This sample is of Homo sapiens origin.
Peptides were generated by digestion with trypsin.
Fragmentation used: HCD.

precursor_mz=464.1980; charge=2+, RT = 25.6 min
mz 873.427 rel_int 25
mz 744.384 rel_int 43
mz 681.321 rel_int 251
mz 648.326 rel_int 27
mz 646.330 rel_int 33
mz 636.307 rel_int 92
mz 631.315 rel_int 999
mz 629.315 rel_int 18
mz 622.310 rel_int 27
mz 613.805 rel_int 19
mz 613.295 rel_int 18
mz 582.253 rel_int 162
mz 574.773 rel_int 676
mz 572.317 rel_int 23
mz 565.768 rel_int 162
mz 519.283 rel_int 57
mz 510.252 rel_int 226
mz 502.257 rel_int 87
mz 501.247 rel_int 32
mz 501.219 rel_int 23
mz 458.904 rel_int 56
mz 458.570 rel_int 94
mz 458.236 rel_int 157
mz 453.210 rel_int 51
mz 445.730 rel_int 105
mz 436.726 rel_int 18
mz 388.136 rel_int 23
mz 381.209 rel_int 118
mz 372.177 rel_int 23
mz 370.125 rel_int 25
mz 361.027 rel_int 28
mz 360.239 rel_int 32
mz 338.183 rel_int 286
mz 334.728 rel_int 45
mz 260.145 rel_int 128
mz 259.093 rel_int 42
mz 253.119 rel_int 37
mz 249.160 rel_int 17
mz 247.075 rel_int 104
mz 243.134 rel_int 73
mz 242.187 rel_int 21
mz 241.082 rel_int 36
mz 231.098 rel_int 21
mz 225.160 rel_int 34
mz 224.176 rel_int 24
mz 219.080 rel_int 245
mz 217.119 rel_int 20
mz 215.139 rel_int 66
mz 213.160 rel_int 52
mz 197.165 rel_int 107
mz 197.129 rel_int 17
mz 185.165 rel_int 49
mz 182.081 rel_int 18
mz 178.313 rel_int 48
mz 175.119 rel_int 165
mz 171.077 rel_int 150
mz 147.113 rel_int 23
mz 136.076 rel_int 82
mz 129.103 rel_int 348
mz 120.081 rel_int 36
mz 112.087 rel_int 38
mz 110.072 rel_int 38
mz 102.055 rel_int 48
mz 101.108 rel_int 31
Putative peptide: DMVEDYR [near certain]
Chemical formula: C38H58N10O15S
Backbone bonds with an ion: 5 of 6
Protein's organism: Homo sapiens
Neutral mass: 926.381 Da
Residues whose order the peaks leave open: D1-M2
Labelled peaks:
175.12  y1
338.18  y2
453.21  y3
582.25  y4
681.32  y5
247.08  b2
219.08  a2
102.06  immonium E
112.09  immonium R-NH3
136.08  immonium Y